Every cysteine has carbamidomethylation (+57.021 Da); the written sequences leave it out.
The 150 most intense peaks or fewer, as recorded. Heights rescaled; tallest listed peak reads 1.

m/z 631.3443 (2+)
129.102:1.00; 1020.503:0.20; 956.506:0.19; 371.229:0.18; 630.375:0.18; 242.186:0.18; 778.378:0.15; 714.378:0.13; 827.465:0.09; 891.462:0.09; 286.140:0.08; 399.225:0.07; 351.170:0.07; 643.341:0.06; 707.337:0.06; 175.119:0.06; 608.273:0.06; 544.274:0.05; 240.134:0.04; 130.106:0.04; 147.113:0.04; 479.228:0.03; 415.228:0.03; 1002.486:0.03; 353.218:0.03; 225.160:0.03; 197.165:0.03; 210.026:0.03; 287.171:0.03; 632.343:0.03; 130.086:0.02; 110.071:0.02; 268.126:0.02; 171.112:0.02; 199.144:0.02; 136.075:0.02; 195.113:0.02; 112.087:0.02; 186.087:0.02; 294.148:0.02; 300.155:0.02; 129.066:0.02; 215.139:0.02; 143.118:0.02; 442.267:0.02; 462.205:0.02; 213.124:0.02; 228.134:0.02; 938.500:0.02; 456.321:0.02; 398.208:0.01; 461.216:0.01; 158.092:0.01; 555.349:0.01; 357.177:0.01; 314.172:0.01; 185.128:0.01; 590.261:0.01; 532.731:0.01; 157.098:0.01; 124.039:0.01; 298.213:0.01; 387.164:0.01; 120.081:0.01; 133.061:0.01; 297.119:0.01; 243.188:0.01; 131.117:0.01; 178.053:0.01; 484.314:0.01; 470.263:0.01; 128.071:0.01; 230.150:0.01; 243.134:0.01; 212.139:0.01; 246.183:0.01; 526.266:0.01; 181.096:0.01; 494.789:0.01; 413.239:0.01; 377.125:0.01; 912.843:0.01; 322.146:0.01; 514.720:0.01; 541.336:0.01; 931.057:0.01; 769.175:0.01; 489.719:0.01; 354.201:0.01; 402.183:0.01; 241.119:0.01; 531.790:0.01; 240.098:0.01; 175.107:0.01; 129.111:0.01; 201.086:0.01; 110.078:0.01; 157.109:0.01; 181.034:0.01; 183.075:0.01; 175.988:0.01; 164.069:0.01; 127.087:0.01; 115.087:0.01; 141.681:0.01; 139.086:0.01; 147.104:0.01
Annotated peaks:
129.102  y1-H2O
130.086  y1-NH3
130.106  y1-H2O 13C
147.113  y1
225.160  b2-NH3
230.150  y2-CH4SO
242.186  b2
243.188  b2 13C
287.171  y3-CH4SO
294.148  y2
300.155  internal AVE
314.172  internal EIA
351.170  y3
353.218  b3-H2O
354.201  b3-NH3
357.177  internal VEQ
371.229  b3
413.239  internal EIAV
415.228  y4-CH4SO
442.267  internal KEIA
456.321  a4
461.216  y4-H2O
462.205  y4-NH3
479.228  y4
484.314  b4
544.274  y5-CH4SO
555.349  b5
590.261  y5-H2O
608.273  y5
643.341  y6-CH4SO
707.337  y6
714.378  y7-CH4SO
778.378  y7
827.465  y8-CH4SO
891.462  y8
956.506  y9-CH4SO
1002.486  y9-H2O
1020.503  y9
Rank 1: LKEIAVEQGM[Oxidation]K
Reliability: 99%
Modified residues: oxidation on M10; Precursor error: -0.6 ppm; Cleavages seen: 9 of 10; Observed mass: 1260.674 Da

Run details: Organism(s): Synechococcus elongatus PCC 7942 = FACHB-805. Experimental condition: strain: PCC 7942; material: cells; genotype: sucrose export strain (CscB-SPS); extract: streptavidin-enriched biotinylated proteins; comparison: RpaA-APEX2 bait versus parent strain without fusion. For digestion, trypsin was used. Run on Q Exactive. The peak lists were processed by MaxQuant, which moves fragments of known charge to their 1+ m/z.